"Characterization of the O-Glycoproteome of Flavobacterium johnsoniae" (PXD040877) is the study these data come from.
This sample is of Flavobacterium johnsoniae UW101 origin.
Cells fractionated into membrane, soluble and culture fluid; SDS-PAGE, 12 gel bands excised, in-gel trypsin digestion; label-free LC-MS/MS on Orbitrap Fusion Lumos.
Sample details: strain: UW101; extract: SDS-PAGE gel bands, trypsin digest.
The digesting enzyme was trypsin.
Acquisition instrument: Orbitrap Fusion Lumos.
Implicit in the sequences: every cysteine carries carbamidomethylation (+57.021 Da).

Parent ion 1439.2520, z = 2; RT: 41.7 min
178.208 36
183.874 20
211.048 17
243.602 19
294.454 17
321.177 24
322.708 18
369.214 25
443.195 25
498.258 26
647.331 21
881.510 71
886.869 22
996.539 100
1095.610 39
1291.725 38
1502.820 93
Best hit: TQDPTGIEGLSLYPNPVVN[Deamidated]GKVYISSK - tentative
Observed mass: 2876.489 Da
Fragment assignments: 321.177 y3 | 881.510 y8 | 996.539 y9 | 1095.610 y10 | 1291.725 y12 | 1502.820 y14 | 369.214 int PTGI | 498.258 int PTGIE